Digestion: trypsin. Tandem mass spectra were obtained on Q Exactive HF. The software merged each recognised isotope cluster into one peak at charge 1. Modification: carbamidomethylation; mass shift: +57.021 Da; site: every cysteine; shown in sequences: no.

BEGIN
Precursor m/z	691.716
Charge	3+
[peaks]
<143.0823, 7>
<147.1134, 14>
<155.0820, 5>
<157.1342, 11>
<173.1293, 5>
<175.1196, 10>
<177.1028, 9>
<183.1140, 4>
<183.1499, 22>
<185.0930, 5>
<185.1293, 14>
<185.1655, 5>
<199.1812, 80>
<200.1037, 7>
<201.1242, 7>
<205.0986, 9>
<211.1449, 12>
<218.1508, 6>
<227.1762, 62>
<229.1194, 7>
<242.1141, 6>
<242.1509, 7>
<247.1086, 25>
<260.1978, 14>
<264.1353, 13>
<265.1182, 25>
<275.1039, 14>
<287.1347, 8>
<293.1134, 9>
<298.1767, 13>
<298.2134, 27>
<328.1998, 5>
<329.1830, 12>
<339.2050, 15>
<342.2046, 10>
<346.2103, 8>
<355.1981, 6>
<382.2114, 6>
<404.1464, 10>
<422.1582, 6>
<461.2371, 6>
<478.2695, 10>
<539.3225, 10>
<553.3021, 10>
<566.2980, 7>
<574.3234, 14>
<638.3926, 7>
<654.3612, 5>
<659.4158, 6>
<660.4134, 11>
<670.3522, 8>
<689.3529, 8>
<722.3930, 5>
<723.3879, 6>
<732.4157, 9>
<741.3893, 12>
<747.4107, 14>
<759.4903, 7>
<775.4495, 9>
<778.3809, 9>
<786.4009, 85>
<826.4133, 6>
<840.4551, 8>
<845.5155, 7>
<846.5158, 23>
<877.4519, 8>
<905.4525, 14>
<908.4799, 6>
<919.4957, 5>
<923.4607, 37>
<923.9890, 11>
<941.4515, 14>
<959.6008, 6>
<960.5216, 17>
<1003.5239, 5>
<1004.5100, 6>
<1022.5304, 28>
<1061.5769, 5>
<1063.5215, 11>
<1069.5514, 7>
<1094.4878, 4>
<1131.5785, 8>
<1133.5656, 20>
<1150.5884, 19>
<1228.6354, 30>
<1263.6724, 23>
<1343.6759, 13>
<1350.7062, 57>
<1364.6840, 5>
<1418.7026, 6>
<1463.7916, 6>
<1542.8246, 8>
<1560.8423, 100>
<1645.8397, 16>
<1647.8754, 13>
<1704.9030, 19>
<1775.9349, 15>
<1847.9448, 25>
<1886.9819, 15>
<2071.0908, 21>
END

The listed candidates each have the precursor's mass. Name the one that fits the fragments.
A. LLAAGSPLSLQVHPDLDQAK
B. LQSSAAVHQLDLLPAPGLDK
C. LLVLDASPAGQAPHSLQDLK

A

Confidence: very high
Ion assignments: 143.0823 AA internal, 147.1134 y1, 157.1342 LA-CO internal, 183.1499 PL-CO internal, 185.0930 SP internal, 185.1293 LA internal, 199.1812 a2, 200.1037 QA internal, 201.1242 y2-NH3, 211.1449 PL internal, 218.1508 y2, 227.1762 b2, 229.1194 DL internal, 242.1141 GSP internal, 242.1509 LQ internal, 287.1347 AAGS internal, 298.1767 SPL internal, 298.2134 b3, 328.1998 y3-H2O, 329.1830 y3-NH3, 346.2103 y3, 355.1981 GSPL internal, 461.2371 y4, 539.3225 PLSLQ internal, 574.3234 y5, 638.3926 PLSLQV internal, 689.3529 y6, 723.3879 y13-H2O^2, 786.4009 y7, 905.4525 y8-H2O, 919.4957 b18-H2O^2, 923.4607 y8, 923.9890 y18^2, 1022.5304 y9, 1133.5656 y10-NH3, 1150.5884 y10, 1263.6724 y11, 1350.7062 y12, 1463.7916 y13, 1542.8246 y14-H2O, 1560.8423 y14, 1647.8754 y15, 1704.9030 y16, 1775.9349 y17